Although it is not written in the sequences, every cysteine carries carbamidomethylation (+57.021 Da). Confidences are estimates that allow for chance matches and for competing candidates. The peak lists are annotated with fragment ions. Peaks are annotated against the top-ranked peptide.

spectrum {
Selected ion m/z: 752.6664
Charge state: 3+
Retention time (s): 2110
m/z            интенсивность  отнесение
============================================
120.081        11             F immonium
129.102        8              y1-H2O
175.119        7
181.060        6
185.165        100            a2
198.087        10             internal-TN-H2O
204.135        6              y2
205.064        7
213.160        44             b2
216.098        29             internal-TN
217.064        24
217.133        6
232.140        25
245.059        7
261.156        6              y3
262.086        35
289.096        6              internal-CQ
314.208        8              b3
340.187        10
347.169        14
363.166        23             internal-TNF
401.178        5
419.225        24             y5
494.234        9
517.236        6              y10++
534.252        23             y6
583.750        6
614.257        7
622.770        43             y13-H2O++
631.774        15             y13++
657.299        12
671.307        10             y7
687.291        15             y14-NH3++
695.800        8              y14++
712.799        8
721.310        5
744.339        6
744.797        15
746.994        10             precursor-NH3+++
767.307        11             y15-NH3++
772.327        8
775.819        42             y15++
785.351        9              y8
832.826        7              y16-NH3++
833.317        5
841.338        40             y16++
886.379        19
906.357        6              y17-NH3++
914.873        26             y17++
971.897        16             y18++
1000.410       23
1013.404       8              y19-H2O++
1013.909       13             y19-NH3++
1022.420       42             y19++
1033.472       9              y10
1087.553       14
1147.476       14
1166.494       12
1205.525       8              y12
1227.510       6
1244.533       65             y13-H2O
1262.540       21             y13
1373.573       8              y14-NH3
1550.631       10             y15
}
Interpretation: VITNFMCQGGDFTNHN(+0.98)GTGGK - very strong, 99%
Modified residues: deamidation on N16 | Formula: C94H142N28O33S2 | Precursor error: +1.7 ppm | Explained intensity: 70% | Bonds covered: 15 of 20 | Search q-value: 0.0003 | Measured neutral mass: 2254.977 Da | Residues whose order the peaks leave open: V1-I2, G10-D11, F12-T13, G17-T18, G20-K21

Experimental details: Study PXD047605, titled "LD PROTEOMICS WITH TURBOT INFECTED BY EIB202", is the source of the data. Sample organism: Scophthalmus maximus. The sample: material: liver lipid droplets; time: 48 hours post-injection; treatment: PBS injection (control). The peptides come from proteins digested with trypsin. The instrument in this experiment was Q Exactive HF; ions were fragmented by HCD.